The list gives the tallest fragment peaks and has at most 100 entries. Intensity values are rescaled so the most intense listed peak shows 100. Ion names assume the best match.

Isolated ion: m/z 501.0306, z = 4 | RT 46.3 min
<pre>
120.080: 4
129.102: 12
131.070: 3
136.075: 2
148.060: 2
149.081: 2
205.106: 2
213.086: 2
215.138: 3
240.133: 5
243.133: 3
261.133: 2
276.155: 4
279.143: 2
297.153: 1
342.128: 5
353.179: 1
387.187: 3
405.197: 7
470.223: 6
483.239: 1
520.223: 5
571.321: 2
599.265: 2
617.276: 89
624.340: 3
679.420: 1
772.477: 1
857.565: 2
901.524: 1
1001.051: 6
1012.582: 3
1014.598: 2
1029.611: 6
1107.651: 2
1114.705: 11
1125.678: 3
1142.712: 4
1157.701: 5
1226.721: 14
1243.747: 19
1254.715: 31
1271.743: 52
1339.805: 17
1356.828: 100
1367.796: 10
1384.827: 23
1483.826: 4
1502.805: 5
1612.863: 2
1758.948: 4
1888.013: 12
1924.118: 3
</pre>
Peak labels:
| m/z | ion |
|---|---|
| 120.080 | immonium F |
| 148.060 | y1+ |
| 213.086 | int(PD) |
| 215.138 | a2+ |
| 243.133 | b2+ |
| 276.155 | y2+ |
| 342.128 | int(PDE) |
| 387.187 | y3-H2O+ |
| 405.197 | y3+ |
| 470.223 | int(PDEK) |
| 483.239 | b4-NH3+ |
| 520.223 | y4+ |
| 599.265 | y5-H2O+ |
| 617.276 | y5+ |
| 1001.051 | precursor++ |
| 1157.701 | b9+ |
| 1243.747 | a10+ |
| 1254.715 | b10-NH3+ |
| 1271.743 | b10+ |
| 1356.828 | a11+ |
| 1367.796 | b11-NH3+ |
| 1384.827 | b11+ |
| 1483.826 | y12-H2O+ |
| 1612.863 | y13-H2O+ |
| 1888.013 | y15+ |
Assignment: IEKEIRKIFNIPDEKE (very high, 99%)
Calculated monoisotopic mass: 2000.0942 Da | Explained intensity: 77% | Bond coverage: 9 of 15 | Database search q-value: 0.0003 | Protein match: Ubiquitin carboxyl-terminal hydrolase 15 (USP15, Q2HJE4) | Organism: Bos taurus | Order taken from the database: K3-F9

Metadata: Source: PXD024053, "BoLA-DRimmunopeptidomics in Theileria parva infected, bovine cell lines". Taxon: Bos taurus. Protease treatment was omitted before the peptides were measured.